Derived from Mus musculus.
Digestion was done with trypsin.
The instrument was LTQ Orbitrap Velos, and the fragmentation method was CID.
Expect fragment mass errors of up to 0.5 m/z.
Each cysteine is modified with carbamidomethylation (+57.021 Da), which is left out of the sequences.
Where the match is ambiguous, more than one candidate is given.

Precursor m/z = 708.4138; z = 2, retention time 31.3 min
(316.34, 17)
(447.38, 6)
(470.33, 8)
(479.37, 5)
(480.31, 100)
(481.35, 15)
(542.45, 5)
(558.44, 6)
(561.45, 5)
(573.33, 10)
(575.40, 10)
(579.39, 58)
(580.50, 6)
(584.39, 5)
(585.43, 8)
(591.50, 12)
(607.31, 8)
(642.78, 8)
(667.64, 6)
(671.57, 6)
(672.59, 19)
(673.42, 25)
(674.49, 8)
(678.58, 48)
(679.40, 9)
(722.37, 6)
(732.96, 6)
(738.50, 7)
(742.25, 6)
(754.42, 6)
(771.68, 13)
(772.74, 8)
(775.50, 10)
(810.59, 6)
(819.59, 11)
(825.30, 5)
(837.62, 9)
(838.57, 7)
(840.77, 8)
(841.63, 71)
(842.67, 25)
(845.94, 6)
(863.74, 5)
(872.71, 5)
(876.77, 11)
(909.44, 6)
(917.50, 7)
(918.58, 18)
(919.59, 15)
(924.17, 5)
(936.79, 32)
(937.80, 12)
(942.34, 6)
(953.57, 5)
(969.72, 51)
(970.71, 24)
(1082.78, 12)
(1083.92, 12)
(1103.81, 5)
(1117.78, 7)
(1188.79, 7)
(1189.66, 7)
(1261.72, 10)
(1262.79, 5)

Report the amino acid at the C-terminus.
Lysine [K].

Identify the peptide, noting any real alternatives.
- FSVLQYVVPEVK(+8) [secure]

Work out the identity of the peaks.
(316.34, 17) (b3-H2O)
(447.38, 6) (b4)
(470.33, 8) (unknown)
(479.37, 5) (unknown)
(480.31, 100) (y4)
(481.35, 15) (y4 iso1)
(542.45, 5) (unknown)
(558.44, 6) (b5-NH3)
(561.45, 5) (y5-H2O)
(573.33, 10) (unknown)
(575.40, 10) (b5)
(579.39, 58) (y5)
(580.50, 6) (y5 iso1)
(584.39, 5) (unknown)
(585.43, 8) (unknown)
(591.50, 12) (y10++)
(607.31, 8) (unknown)
(642.78, 8) (unknown)
(667.64, 6) (unknown)
(671.57, 6) (unknown)
(672.59, 19) (unknown)
(673.42, 25) (unknown)
(674.49, 8) (unknown)
(678.58, 48) (y6)
(679.40, 9) (y6 iso1)
(722.37, 6) (unknown)
(732.96, 6) (unknown)
(738.50, 7) (b6)
(742.25, 6) (unknown)
(754.42, 6) (unknown)
(771.68, 13) (unknown)
(772.74, 8) (unknown)
(775.50, 10) (unknown)
(810.59, 6) (unknown)
(819.59, 11) (b7-H2O)
(825.30, 5) (unknown)
(837.62, 9) (b7)
(838.57, 7) (unknown)
(840.77, 8) (unknown)
(841.63, 71) (y7)
(842.67, 25) (y7 iso1)
(845.94, 6) (unknown)
(863.74, 5) (unknown)
(872.71, 5) (unknown)
(876.77, 11) (unknown)
(909.44, 6) (unknown)
(917.50, 7) (unknown)
(918.58, 18) (b8-H2O)
(919.59, 15) (unknown)
(924.17, 5) (unknown)
(936.79, 32) (b8)
(937.80, 12) (b8 iso1)
(942.34, 6) (unknown)
(953.57, 5) (unknown)
(969.72, 51) (y8)
(970.71, 24) (y8 iso1)
(1082.78, 12) (y9)
(1083.92, 12) (unknown)
(1103.81, 5) (unknown)
(1117.78, 7) (unknown)
(1188.79, 7) (unknown)
(1189.66, 7) (unknown)
(1261.72, 10) (b11)
(1262.79, 5) (b11 iso1)

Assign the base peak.
What appears at m/z 480.31 is y4, namely the last 4 residues (PEVK), charge 1+.